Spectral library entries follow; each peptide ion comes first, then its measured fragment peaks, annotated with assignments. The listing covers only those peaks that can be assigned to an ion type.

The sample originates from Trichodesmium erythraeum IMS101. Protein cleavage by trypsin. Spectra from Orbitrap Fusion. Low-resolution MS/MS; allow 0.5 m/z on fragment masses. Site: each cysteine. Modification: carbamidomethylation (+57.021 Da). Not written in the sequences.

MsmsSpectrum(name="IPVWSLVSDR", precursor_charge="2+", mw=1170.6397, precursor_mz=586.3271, ms2={159.07: (9, "immonium W"), 175.11: (32, "y1"), 183.18: (6, "a2"), 211.11: (11, "b2"), 272.11: (100, "y2-H2O"), 339.11: (9, "y6++"), 476.21: (13, "y4"), 589.26: (12, "y5"), 676.30: (41, "y6"), 677.33: (12, "y6 isotope"), 844.36: (6, "y7-H2O"), 845.46: (25, "y7-NH3"), 862.36: (77, "y7"), 863.37: (43, "y7 isotope"), 961.49: (40, "y8"), 962.44: (13, "y8 isotope"), 1058.47: (19, "y9"), 1059.54: (6, "y9 isotope")})
How sure: 0.99

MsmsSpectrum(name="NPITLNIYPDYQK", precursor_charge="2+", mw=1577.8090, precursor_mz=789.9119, ms2={136.01: (22, "immonium Y"), 195.09: (11, "b2-NH3"), 212.09: (10, "b2"), 258.08: (14, "y2-NH3"), 275.20: (11, "y2"), 307.12: (18, "b3-H2O"), 308.14: (47, "b3-NH3"), 325.14: (32, "b3"), 408.18: (20, "b4-H2O"), 409.20: (21, "b4-NH3"), 426.19: (13, "b4"), 438.19: (47, "y3"), 511.29: (11, "a5"), 521.23: (10, "b5-H2O"), 522.20: (22, "b5-NH3"), 539.15: (10, "b5"), 632.22: (22, "y5-H2O"), 650.25: (100, "y5"), 651.25: (37, "y5 isotope"), 766.47: (17, "b7"), 813.33: (57, "y6"), 814.31: (23, "y6 isotope"), 1040.53: (19, "y8"), 1153.53: (10, "y9"), 1254.56: (19, "y10"), 1255.52: (13, "y10 isotope")})
How sure: 0.99